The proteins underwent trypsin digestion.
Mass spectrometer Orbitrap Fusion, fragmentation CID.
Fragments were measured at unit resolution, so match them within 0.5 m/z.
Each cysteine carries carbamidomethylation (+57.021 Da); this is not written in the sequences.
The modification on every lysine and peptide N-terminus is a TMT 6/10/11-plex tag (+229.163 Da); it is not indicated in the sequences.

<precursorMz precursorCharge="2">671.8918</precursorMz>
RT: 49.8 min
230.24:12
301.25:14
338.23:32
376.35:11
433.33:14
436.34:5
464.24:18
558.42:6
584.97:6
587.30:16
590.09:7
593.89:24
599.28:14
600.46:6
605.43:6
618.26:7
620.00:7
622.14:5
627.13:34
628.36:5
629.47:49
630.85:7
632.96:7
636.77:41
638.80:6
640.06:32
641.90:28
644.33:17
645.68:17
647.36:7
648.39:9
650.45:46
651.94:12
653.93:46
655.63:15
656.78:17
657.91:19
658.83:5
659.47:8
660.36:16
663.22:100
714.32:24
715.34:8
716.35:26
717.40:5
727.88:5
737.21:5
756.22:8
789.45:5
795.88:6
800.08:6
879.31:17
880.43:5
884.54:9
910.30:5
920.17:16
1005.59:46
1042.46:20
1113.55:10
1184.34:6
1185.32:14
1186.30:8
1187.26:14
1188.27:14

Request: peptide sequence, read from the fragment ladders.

The precursor ion at m/z 671.8918 carries charge 2+, so its neutral mass is 1341.769 Da.

y-ion series, C-terminus onward, starting at 19.018 (water plus a proton):
y1 376.35: +357.33 = K(+229.16)
y2 433.33: +56.98 = G
y4 629.47: +196.14 = perhaps P + V (order unknown)
y5 716.35: +86.88 = S
y6 879.31: +162.96 = Y
y7 1042.46: +163.15 = Y
Taking the last y ion from MH+ leaves 300.32 = A with the terminal +229.16

The b-ion series, read from the N-terminus, with a start of 1.007 (one proton):
b1 301.25: +300.24 = A with the terminal +229.16
b2 464.24: +162.99 = Y
b3 627.13: +162.89 = Y
b4 714.32: +87.19 = S
b6 910.30: +195.98 = perhaps P + V (order unknown)
From: last b ion; to: whole peptide (MH+ - H2O); difference: 414.47 = perhaps G + K(+229.16) (order unknown)

That gives AYYS<gap 195.98>GK; these steps do not settle the rest.

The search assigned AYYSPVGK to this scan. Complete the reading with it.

195.98: PV, 196.121 by calculation
Calculated mass 1341.770 Da; observed 1341.769 Da.

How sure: very high
Peak labels:
- 301.25: b1
- 376.35: y1
- 433.33: y2
- 436.34: a2
- 464.24: b2
- 599.28: a3
- 627.13: b3
- 629.47: y4
- 663.22: p-H2O++
- 714.32: b4
- 715.34: b4 isotope
- 716.35: y5
- 717.40: y5 isotope
- 879.31: y6
- 880.43: y6 isotope
- 910.30: b6
- 1042.46: y7